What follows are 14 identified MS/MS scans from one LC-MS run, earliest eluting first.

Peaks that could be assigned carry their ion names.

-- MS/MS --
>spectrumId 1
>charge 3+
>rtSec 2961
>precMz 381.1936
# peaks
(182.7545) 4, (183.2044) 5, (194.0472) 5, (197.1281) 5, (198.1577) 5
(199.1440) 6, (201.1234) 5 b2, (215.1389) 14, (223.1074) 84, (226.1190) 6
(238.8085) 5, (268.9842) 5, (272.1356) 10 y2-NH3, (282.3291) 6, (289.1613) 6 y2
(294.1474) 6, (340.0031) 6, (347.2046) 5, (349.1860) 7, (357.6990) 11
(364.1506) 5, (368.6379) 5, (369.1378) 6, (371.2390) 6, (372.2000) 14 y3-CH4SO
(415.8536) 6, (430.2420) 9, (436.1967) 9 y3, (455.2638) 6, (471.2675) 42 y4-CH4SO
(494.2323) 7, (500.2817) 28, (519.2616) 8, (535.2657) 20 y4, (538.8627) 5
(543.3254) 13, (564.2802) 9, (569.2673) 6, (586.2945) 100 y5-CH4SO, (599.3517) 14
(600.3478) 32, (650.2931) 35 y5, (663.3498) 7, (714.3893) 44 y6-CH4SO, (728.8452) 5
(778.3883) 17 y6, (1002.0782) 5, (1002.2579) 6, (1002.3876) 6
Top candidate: ISYKDVM[+15.9949]NR
How sure: probable
Mass error: -0.7 ppm | Share of listed intensity explained: 44% | Measured neutral mass: 1140.559 Da

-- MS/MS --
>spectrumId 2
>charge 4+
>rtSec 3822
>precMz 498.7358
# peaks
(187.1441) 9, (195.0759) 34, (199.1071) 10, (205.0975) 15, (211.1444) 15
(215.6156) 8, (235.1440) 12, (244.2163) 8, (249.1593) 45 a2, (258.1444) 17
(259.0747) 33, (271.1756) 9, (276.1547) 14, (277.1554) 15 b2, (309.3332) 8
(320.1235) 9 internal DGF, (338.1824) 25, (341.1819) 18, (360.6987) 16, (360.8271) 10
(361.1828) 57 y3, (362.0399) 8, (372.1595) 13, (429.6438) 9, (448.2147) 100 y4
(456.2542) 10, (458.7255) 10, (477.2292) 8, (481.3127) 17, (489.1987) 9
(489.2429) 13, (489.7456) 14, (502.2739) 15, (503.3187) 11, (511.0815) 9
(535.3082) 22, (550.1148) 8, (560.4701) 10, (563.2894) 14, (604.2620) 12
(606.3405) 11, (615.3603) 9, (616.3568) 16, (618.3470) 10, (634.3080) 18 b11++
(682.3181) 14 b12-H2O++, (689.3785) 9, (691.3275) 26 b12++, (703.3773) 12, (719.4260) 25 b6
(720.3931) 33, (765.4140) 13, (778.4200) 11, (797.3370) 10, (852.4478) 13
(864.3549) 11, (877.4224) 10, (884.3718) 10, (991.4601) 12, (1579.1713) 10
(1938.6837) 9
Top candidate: YLASKRDDGFNNYSGER
How sure: probable
Mass error: +0.4 ppm | Share of listed intensity explained: 31% | Measured neutral mass: 1990.914 Da

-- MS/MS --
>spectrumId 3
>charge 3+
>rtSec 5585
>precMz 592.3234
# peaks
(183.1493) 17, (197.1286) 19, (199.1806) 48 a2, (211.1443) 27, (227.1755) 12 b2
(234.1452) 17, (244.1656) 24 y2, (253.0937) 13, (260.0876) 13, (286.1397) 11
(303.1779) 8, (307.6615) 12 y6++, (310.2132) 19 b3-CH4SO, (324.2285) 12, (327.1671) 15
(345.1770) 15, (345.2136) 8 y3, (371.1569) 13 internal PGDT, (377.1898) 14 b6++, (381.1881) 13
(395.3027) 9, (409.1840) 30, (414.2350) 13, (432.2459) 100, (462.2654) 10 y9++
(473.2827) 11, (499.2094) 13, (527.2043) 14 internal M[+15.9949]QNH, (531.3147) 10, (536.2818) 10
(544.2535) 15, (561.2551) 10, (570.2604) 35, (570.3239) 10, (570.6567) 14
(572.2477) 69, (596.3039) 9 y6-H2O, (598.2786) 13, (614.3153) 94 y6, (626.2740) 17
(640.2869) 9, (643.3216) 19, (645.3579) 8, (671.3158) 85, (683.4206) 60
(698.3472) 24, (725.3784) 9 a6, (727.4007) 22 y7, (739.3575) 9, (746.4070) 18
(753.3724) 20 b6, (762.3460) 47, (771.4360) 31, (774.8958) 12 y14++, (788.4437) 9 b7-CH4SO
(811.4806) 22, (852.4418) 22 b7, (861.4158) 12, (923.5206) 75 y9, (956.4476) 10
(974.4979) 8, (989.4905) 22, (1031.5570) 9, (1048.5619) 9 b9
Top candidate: IIM[+15.9949]QNHVPVLPGDTPK
How sure: probable
Mass error: +2.0 ppm | Share of listed intensity explained: 32% | Measured neutral mass: 1773.948 Da
Likely also present: HDGVYVIGDATNVPTSK, charge 3, m/z 591.63; its peaks: y2 = 234.1452, b2 = 253.0937, b4 = 409.1840, y4 = 432.2459, y5 = 531.3147, b5 = 572.2477, y6 = 645.3579, b6 = 671.3158, y7 = 746.4070, b9 = 956.4476, y10 = 989.4905

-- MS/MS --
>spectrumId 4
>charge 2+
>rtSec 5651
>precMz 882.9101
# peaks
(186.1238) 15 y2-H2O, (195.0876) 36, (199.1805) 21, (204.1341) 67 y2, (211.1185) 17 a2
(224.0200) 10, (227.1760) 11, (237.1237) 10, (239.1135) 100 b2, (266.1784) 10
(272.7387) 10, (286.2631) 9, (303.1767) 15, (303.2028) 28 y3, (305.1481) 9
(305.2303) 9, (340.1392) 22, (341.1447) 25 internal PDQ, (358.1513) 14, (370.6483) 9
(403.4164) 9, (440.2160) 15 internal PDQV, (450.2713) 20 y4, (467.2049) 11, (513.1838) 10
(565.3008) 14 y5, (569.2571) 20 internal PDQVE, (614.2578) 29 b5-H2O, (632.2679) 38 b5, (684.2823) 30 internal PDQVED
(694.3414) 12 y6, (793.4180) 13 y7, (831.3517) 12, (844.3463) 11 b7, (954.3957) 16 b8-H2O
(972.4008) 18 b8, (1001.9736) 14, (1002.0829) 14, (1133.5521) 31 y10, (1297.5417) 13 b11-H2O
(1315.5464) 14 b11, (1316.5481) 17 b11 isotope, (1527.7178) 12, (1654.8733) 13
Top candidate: HTYTEPDQVEDFVGK
How sure: confident
Mass error: +3.1 ppm | Share of listed intensity explained: 66% | Measured neutral mass: 1763.806 Da

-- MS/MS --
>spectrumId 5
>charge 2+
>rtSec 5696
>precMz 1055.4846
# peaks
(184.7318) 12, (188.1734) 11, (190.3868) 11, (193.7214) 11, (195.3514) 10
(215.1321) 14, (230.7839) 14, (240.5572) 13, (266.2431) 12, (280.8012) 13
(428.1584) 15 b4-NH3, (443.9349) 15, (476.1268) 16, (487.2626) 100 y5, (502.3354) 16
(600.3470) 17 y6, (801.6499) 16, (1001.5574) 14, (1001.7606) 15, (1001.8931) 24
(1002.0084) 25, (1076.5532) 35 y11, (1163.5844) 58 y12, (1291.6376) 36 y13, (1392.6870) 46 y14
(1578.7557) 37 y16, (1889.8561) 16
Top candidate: WGNSSGETQSSGFNALPSGAR
How sure: probable
Mass error: +1.7 ppm | Share of listed intensity explained: 55% | Measured neutral mass: 2108.955 Da

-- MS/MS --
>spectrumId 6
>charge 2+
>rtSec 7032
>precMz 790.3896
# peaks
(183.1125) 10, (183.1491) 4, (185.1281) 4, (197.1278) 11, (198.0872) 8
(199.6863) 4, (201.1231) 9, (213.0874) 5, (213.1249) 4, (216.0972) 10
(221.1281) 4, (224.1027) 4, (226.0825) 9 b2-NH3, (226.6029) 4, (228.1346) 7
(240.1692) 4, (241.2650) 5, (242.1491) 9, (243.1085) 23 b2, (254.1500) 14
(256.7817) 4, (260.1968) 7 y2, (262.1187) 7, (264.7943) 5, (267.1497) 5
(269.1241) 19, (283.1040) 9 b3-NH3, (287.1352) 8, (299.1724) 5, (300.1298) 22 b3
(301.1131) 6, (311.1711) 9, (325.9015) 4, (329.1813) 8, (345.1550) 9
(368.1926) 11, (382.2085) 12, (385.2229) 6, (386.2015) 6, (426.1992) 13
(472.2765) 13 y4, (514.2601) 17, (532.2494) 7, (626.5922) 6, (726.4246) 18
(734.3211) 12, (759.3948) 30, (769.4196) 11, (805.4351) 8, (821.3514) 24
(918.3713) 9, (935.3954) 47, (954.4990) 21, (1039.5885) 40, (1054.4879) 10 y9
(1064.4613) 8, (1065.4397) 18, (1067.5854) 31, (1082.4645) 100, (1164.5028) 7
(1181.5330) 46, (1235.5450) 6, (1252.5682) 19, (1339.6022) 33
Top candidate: NQGIITGNYM[+15.9949]PDLK
How sure: probable
Mass error: -4.1 ppm | Share of listed intensity explained: 11% | Measured neutral mass: 1578.765 Da

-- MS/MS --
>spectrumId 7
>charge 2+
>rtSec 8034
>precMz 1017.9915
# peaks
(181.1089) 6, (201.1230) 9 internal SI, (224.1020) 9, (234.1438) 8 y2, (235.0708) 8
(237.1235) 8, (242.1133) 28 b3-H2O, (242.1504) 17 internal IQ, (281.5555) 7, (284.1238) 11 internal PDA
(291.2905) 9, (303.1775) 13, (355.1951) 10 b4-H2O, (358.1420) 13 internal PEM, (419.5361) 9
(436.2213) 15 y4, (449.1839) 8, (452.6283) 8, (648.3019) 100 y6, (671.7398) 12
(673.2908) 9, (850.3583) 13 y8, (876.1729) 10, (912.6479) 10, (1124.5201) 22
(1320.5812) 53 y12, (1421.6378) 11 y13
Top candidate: ATSIQLTPEMLSDPDAMSK
How sure: probable
Mass error: +1.7 ppm | Share of listed intensity explained: 66% | Measured neutral mass: 2033.968 Da

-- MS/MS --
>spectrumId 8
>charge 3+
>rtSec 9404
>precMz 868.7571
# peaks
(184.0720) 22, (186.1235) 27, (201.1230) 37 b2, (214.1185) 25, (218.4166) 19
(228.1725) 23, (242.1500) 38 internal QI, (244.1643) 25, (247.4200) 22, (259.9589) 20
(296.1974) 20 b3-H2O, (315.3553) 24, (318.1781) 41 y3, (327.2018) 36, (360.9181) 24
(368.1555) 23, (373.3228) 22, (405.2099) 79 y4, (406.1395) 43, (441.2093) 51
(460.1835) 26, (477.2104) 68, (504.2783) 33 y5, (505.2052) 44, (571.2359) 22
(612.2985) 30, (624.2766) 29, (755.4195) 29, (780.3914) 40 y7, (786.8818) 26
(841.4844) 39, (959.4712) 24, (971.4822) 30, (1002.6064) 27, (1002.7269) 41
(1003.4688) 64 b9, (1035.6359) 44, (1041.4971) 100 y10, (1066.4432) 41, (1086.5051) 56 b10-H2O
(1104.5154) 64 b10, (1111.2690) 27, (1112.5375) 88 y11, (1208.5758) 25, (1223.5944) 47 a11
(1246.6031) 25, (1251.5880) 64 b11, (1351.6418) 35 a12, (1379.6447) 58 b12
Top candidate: LSLSDRSEDTFQIAGGFFEVSGNK
How sure: probable
Mass error: -0.3 ppm | Share of listed intensity explained: 46% | Measured neutral mass: 2603.249 Da

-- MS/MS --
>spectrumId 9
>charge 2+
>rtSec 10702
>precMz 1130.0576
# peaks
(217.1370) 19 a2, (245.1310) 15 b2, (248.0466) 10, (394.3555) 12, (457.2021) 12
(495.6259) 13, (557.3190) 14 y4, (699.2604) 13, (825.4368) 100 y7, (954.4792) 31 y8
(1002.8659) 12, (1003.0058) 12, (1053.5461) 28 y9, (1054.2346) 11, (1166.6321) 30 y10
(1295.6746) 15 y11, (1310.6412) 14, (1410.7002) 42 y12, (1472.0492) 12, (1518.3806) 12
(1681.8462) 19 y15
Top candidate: MLGFEGTIDELVEPGNPVWR
How sure: probable
Mass error: -1.6 ppm | Share of listed intensity explained: 70% | Measured neutral mass: 2258.101 Da

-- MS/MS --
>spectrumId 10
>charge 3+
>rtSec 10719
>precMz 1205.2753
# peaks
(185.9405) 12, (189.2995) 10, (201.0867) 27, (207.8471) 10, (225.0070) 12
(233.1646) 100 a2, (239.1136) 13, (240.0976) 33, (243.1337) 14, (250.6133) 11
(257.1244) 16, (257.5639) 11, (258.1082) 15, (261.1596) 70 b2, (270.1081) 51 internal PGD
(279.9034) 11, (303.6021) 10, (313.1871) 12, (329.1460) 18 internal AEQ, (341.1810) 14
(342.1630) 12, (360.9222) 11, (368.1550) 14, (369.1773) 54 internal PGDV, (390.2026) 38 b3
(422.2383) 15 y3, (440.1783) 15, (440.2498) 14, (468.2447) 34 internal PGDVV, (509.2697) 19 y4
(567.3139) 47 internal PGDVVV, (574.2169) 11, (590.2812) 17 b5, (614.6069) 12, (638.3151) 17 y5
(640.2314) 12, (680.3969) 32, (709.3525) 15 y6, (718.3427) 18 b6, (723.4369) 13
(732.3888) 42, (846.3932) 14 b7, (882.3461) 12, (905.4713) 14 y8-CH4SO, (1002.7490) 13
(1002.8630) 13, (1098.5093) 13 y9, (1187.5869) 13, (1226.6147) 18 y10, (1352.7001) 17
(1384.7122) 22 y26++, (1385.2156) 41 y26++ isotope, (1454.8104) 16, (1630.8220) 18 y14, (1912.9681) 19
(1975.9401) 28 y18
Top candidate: FIEAEQQPGDVVVLLSNGSFSGLKEM[+15.9949]LAESFQK
How sure: probable
Mass error: +0.5 ppm | Share of listed intensity explained: 57% | Measured neutral mass: 3612.804 Da

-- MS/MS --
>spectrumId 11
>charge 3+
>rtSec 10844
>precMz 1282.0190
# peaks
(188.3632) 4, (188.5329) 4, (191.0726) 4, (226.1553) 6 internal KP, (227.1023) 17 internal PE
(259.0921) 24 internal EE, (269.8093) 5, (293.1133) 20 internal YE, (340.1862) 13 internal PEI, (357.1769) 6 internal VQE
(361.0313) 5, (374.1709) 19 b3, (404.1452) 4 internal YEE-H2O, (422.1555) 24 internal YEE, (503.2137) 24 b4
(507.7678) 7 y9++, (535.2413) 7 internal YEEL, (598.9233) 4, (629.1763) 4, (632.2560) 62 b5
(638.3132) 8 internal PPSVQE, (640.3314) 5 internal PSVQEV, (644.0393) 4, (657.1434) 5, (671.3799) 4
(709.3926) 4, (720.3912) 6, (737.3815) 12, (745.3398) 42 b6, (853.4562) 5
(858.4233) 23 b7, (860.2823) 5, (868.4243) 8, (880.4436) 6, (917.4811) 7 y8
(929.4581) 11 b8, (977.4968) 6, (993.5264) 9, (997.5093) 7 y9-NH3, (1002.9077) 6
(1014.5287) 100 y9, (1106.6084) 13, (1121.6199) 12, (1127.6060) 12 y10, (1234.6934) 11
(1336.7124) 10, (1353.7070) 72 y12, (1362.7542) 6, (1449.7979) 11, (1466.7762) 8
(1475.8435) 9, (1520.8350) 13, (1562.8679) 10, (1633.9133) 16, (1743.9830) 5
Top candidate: [-17.0265]-QVYEELLASGAIKPKPEIDEALLPELPPSVQEVMK
How sure: probable
Mass error: +2.2 ppm | Share of listed intensity explained: 69% | Measured neutral mass: 3843.035 Da

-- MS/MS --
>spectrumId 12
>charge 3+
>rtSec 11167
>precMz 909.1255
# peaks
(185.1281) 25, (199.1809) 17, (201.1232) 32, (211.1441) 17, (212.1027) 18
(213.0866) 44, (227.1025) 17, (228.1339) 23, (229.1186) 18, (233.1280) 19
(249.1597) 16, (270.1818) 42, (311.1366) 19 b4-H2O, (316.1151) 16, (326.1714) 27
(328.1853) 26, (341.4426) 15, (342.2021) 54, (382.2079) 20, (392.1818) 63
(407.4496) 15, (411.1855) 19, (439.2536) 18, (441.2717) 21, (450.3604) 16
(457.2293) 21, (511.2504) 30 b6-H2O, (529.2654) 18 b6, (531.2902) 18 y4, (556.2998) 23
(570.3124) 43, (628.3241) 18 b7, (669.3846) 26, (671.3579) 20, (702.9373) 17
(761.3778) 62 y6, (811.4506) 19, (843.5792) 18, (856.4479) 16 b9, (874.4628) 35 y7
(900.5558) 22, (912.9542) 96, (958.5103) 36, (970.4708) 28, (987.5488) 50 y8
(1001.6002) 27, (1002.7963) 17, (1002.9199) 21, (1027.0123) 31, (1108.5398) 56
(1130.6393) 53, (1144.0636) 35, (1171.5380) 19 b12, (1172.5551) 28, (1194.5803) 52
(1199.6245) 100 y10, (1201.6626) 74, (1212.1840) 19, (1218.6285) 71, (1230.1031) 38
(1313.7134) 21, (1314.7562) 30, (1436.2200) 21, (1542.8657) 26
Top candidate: EGAATVVIDEADIELPDLLTELQDR
How sure: probable
Mass error: -5.8 ppm | Share of listed intensity explained: 20% | Measured neutral mass: 2724.355 Da
Likely also present: IYDLLAETTVAVLLER, charge 2, m/z 910.01; its peaks: b3 = 392.1818, y8 = 900.5558, y9 = 1001.6002, y10 = 1130.6393, y12 = 1314.7562, y14 = 1542.8657

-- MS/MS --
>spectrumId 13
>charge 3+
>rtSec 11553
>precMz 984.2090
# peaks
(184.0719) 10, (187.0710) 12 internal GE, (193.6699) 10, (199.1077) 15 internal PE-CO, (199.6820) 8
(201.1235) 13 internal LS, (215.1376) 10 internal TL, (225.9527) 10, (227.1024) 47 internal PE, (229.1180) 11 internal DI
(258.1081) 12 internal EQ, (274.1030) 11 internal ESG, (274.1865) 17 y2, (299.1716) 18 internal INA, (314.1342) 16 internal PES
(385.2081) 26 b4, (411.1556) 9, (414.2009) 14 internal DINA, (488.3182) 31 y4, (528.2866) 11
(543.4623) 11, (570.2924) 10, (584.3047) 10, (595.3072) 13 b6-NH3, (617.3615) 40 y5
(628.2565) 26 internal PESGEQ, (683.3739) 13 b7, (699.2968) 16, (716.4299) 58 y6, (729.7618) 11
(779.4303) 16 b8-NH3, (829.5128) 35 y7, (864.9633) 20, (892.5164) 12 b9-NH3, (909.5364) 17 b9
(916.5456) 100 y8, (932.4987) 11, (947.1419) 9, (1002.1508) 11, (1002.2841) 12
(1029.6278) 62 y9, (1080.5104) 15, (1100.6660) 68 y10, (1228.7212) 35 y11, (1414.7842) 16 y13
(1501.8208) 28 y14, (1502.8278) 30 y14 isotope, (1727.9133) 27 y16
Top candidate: LGVDINALLVSQPESGEQALSIVETLVR
How sure: confident
Mass error: +1.0 ppm | Share of listed intensity explained: 81% | Measured neutral mass: 2949.605 Da

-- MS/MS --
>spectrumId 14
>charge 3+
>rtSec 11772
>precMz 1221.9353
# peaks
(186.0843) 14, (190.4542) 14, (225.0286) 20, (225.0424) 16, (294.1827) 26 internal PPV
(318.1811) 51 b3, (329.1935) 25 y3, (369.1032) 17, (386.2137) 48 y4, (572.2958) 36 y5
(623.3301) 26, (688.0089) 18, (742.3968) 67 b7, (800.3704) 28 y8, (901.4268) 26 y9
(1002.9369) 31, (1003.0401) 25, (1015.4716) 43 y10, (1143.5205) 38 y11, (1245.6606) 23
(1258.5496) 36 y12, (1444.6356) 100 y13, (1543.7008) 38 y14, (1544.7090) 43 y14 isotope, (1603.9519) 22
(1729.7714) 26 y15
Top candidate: FGLMPPVPLNAEELNAVAAWVWDQNTGGNWGPGR
How sure: probable
Mass error: +3.1 ppm | Share of listed intensity explained: 74% | Measured neutral mass: 3662.784 Da

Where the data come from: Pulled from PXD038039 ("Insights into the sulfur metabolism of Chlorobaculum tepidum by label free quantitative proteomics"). In terms of species, the sample is from Chlorobaculum tepidum TLS. Recorded for this sample: material: whole cell lysate; time: 40 hours post incubation. The protease here was trypsin. Ions fragmented via HCD.